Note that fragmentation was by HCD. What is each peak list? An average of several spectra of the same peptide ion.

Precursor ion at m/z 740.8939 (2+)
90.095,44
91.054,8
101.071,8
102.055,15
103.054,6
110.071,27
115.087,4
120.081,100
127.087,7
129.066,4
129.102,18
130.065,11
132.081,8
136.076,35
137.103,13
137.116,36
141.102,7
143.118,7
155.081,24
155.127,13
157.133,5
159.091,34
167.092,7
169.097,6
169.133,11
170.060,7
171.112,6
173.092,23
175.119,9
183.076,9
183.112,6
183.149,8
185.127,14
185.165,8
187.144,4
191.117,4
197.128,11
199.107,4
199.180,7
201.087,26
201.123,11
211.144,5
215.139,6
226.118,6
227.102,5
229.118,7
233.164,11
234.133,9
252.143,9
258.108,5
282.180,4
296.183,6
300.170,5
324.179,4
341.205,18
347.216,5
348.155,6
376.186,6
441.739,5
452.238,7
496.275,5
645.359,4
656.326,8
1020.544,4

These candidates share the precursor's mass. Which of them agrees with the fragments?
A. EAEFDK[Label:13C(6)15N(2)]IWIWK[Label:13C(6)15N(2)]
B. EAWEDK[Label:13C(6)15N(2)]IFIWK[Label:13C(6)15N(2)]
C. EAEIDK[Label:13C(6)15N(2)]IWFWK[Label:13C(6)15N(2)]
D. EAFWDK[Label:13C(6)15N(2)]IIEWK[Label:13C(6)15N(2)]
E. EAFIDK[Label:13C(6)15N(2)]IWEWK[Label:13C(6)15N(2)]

Best fit: E

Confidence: 99%
Matched peaks:
m/z 120.08: imm(F)
m/z 137.12: y1-18
m/z 159.09: imm(W)
m/z 201.09: b2
m/z 173.09: a2
m/z 341.21: y2
m/z 102.06: a1
m/z 155.13: y1
m/z 183.08: b2-18
m/z 656.33: y4
m/z 452.24: y3-18
m/z 376.19: internal FID
m/z 348.16: b3
m/z 324.18: y2-17
m/z 1020.54: y7